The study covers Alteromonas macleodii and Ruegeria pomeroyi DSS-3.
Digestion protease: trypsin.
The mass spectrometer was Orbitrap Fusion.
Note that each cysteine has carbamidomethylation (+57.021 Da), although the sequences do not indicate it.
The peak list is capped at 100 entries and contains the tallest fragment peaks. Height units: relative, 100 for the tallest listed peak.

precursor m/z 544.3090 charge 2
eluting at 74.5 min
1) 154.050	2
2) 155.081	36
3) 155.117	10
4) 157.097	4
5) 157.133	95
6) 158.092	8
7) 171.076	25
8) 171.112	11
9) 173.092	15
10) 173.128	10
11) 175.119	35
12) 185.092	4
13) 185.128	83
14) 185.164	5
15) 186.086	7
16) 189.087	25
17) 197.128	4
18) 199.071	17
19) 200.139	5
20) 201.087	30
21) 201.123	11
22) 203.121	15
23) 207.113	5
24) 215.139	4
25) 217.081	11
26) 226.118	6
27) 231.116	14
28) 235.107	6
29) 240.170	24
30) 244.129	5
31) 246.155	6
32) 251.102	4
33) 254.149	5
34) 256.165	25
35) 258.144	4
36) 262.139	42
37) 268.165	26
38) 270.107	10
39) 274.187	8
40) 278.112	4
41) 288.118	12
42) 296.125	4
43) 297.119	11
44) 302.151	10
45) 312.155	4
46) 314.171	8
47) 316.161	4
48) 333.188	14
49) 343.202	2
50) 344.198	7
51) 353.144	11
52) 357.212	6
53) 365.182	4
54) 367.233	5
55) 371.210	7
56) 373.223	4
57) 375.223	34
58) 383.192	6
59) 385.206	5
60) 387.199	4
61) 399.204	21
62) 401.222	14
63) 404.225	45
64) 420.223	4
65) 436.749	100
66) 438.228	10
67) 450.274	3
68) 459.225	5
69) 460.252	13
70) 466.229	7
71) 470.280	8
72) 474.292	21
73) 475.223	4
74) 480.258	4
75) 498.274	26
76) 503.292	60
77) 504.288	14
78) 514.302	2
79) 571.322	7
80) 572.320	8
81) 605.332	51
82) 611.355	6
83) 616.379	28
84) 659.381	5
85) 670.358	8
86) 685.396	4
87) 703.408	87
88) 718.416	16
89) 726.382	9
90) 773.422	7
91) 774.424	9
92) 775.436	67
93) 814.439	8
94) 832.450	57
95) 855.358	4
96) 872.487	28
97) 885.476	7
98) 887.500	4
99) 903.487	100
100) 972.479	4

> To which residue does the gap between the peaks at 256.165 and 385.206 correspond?
Spacing 129.041 -> glutamate (E), residue mass 129.043.

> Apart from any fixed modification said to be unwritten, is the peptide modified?
No reportable modification.

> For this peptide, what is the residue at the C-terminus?
That is arginine (R).

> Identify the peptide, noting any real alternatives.
* ALAESLVASAR | firm

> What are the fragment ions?
157.133: a2, 158.092: y1-NH3, 175.119: y1, 185.128: b2, 246.155: y2, 256.165: b3, 258.144: int VAS, 270.107: int AES-H2O, 288.118: int AES, 314.171: int LAE, 316.161: y3-NH3, 333.188: y3, 343.202: y7-H2O^2+, 357.212: a4, 385.206: b4, 387.199: y4-NH3, 404.225: y4, 503.292: y5, 616.379: y6, 685.396: y7-H2O, 703.408: y7, 814.439: y8-H2O, 832.450: y8, 885.476: y9-H2O, 903.487: y9
Probably mixed in: ESPGIMVIDK/2 at m/z 544.79, with 217.081: b2, 262.139: y2, 375.223: y3, 474.292: y4, 605.332: y5, 718.416: y6, 775.436: y7, 872.487: y8